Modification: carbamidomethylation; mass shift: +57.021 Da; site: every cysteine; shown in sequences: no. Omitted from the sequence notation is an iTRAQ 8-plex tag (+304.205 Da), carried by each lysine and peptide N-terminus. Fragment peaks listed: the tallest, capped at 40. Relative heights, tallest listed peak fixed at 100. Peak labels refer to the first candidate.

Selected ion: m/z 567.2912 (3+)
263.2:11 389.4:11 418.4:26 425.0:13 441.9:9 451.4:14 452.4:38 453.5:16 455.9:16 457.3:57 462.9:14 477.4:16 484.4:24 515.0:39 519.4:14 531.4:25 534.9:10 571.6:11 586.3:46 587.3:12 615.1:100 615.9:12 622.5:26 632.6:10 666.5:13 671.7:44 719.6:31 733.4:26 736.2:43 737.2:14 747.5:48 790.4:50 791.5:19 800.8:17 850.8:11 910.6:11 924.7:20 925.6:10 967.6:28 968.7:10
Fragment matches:
263.2,y2
418.4,b1
457.3,y4
477.4,y8^2
484.4,b6^2
531.4,b2
534.9,y9^2
586.3,y5
587.3,y5 13C
622.5,b8^2
632.6,b3
719.6,b10^2
733.4,y6
747.5,b4
790.4,y7
791.5,y7 13C
910.6,b5
967.6,b6
968.7,b6 13C
Likeliest peptide: ILTDYGFEGHPF (very high)
Elemental formula: C74[13C]7H114N17[15N]O22; Error: -2.5 ppm; Share of listed intensity explained: 51%; Bonds covered: 9 of 11; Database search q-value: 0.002; Observed mass: 1698.852 Da; Termini: one end was not made by the enzyme; Residues the ladder does not order: G9-H10, P11-F12

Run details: The sample was prepared from Rattus rattus. Recorded for this sample: material: INS-1E insulinoma cells; strain: INS-1E. The proteins had been digested by trypsin. Precursors were fragmented using CID; instrument: LTQ Orbitrap Velos. Fragments were measured at unit resolution, so match them within 0.5 m/z.